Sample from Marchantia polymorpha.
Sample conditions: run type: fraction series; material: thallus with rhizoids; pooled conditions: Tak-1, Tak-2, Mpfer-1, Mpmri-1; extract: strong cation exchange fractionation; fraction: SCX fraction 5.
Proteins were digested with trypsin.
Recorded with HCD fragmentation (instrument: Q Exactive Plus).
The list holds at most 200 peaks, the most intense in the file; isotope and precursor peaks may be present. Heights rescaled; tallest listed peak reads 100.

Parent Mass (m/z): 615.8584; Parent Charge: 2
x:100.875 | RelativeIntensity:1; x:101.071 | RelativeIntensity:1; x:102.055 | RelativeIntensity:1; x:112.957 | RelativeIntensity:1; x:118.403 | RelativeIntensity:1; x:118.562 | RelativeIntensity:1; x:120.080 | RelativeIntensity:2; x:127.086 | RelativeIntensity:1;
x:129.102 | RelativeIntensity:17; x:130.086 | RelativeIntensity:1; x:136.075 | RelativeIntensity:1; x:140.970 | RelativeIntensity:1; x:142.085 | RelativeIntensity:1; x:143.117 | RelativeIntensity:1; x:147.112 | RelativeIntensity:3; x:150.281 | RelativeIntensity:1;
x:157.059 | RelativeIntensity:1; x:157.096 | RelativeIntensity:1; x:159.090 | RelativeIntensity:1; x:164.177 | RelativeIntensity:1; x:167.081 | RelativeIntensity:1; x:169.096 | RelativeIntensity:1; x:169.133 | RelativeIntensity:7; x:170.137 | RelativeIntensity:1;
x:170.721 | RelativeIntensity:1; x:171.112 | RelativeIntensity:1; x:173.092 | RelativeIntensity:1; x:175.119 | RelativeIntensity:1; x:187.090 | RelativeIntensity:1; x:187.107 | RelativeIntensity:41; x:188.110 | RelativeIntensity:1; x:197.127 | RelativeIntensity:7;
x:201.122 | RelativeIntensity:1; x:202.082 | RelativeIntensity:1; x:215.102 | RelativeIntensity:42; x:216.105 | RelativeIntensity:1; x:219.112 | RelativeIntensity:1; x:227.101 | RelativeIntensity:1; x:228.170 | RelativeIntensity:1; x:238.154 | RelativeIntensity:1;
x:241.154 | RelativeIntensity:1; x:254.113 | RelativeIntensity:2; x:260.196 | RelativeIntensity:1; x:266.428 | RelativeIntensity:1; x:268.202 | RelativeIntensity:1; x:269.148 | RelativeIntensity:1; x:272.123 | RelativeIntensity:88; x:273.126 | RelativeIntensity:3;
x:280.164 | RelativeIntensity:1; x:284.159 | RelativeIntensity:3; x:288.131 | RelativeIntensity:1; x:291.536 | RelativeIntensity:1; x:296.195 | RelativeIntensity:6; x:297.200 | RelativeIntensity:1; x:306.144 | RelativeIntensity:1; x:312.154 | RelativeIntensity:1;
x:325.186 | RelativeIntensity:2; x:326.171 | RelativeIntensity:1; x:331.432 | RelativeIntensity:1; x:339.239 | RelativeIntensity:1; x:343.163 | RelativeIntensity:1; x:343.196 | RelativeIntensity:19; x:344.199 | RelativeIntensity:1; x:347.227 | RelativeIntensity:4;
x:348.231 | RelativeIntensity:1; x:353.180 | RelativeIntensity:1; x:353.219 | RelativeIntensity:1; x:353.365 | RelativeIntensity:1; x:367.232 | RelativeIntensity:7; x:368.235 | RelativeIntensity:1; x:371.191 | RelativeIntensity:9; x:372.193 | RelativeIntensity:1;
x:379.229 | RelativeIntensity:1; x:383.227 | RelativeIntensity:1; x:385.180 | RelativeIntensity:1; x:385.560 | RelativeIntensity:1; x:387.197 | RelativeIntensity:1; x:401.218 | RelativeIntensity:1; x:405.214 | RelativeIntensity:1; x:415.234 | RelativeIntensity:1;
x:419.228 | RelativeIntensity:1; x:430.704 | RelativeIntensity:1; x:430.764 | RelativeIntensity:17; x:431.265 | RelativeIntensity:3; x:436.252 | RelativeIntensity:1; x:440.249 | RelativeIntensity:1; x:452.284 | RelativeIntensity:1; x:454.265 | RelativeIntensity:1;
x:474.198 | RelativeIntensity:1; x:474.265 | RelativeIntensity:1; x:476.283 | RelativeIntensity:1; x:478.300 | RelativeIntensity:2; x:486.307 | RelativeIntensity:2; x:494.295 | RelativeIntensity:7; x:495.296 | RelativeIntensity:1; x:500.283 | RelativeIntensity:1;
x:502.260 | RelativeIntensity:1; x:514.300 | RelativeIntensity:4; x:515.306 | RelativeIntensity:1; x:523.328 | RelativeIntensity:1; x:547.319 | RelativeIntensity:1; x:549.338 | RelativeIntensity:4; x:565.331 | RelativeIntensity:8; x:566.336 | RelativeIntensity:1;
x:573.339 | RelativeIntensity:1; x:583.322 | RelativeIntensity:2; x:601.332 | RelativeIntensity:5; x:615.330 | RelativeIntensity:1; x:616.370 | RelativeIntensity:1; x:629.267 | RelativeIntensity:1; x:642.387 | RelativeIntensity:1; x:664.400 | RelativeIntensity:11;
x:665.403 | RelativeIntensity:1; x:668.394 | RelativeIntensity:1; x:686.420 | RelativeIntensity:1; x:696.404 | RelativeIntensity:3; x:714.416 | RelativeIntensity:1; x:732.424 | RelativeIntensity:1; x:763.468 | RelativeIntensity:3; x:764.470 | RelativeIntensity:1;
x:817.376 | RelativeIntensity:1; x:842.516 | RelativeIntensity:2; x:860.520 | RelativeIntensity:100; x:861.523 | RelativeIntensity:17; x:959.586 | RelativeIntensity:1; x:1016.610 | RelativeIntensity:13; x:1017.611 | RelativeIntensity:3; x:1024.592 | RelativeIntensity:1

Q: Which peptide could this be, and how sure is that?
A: DVGVPVVAFSLK, very high, 99%

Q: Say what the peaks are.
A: 147.112 (y1), 260.196 (y2), 347.227 (y3), 494.295 (y4), 565.331 (y5), 664.400 (y6), 763.468 (y7), 860.520 (y8), 430.764 (y8²⁺), 959.586 (y9), 1016.610 (y10), 215.102 (b2), 272.123 (b3), 371.191 (b4), 129.102 (y1-H2O), 130.086 (y1-NH3), 476.283 (y4-H2O), 547.319 (y5-H2O), 842.516 (y8-H2O), 549.338 (y11-H2O²⁺), 254.113 (b3-H2O), 353.180 (b4-H2O), 187.107 (a2), 343.196 (a4), 143.117 (internal VA-CO), 157.096 (internal VG), 169.133 (internal VP-CO), 171.112 (internal VA), 197.127 (internal VP), 201.122 (internal SL), 219.112 (internal AF), 288.131 (internal AFS-H2O), 296.195 (internal VPV), 306.144 (internal AFS), 353.219 (internal VGVP), 367.232 (internal PVVA), 405.214 (internal VAFS), 419.228 (internal AFSL), 514.300 (internal PVVAF), 601.332 (internal PVVAFS), 120.080 (imm F), 170.137 (internal VP-CO 13C), 188.110 (a2 13C), 216.105 (b2 13C), 273.126 (b3 13C), 297.200 (internal VPV 13C), 344.199 (a4 13C), 348.231 (y3 13C), 368.235 (internal PVVA 13C), 372.193 (b4 13C), 431.265 (y8²⁺ 13C), 495.296 (y4 13C), 515.306 (internal PVVAF 13C), 566.336 (y5 13C), 665.403 (y6 13C), 764.470 (y7 13C), 861.523 (y8 13C), 1017.611 (y10 13C)

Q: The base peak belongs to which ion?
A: The signal at m/z 860.520 is annotated y8: the last 8 residues (PVVAFSLK), charge 1+.

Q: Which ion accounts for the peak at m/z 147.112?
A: The identity of the m/z 147.112 peak is y1: the last residue (K), charge 1+.